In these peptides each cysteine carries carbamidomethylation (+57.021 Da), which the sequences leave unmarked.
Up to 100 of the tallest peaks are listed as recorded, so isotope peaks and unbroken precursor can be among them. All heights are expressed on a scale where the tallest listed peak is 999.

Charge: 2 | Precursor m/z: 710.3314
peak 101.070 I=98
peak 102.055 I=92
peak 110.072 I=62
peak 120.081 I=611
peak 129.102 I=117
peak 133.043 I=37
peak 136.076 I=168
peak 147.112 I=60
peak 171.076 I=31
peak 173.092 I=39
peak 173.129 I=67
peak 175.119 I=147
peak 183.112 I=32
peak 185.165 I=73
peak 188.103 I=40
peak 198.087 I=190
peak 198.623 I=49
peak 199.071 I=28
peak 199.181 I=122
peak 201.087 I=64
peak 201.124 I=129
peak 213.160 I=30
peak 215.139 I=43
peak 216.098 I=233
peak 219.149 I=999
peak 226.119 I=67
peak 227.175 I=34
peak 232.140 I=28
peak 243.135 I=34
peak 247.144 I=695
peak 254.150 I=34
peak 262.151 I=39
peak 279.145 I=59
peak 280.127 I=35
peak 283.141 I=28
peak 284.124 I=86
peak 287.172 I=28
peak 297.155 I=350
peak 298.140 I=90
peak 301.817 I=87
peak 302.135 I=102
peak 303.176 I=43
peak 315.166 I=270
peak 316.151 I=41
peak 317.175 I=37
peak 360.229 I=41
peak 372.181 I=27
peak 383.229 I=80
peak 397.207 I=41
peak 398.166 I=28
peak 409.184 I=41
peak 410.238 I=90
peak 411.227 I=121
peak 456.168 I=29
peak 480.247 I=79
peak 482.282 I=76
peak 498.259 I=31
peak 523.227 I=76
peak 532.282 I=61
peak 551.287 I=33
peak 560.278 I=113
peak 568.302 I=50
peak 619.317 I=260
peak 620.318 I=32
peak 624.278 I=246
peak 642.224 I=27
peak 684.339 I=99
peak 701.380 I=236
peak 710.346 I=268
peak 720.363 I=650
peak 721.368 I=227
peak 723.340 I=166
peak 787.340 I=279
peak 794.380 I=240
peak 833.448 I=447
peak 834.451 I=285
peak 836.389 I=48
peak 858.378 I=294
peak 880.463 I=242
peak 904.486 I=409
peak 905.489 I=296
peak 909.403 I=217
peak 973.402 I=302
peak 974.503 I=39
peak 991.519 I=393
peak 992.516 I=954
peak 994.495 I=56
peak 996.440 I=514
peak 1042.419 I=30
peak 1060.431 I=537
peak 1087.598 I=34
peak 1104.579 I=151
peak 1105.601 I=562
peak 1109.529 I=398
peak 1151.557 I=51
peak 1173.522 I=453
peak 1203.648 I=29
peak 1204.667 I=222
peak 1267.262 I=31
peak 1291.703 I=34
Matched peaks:
175.119 → y1
262.151 → y2
409.184 → y3
523.227 → y4
624.278 → y5
787.340 → y6
858.378 → y7
973.402 → y8
1060.431 → y9
1173.522 → y10
247.144 → b2
360.229 → b3
560.278 → y5-CH4SO
723.340 → y6-CH4SO
794.380 → y7-CH4SO
909.403 → y8-CH4SO
996.440 → y9-CH4SO
1042.419 → y9-H2O
1109.529 → y10-CH4SO
219.149 → a2
298.140 → internal LSD-H2O
316.151 → internal LSD
120.081 → imm. F
136.076 → imm. Y
Best hit: FVLSDAYTNM[+15.9949]SR
How sure: 99%
Precursor mass error: -1.2 ppm | Matched intensity: 41% | Backbone bonds with an ion: 10 of 11 | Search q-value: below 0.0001 | From protein: Structural maintenance of chromosomes protein (SMACR_01999, A0A8S8ZS30) | Position in protein: 47-58 | Species: Sordaria macrospora | Observed mass: 1418.648 Da
Likely interfering peptide: QSVLSAITSTQQR (2+), giving b2 216.098, y2 303.176, b3 315.166, y4 532.282, y5 619.317, y6 720.363, y7 833.448, y8 904.486, y9 991.519

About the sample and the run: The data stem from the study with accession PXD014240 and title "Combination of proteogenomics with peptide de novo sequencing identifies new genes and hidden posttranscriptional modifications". Material from Sordaria macrospora was analysed. Conditions of this sample: strain: R19027 (wild type); genotype: wild type; genome: PRJNA391581; material: mycelium; time: 7 days; medium: BMM liquid medium; method: trypsin digestion, pH 8. Enzyme: trypsin.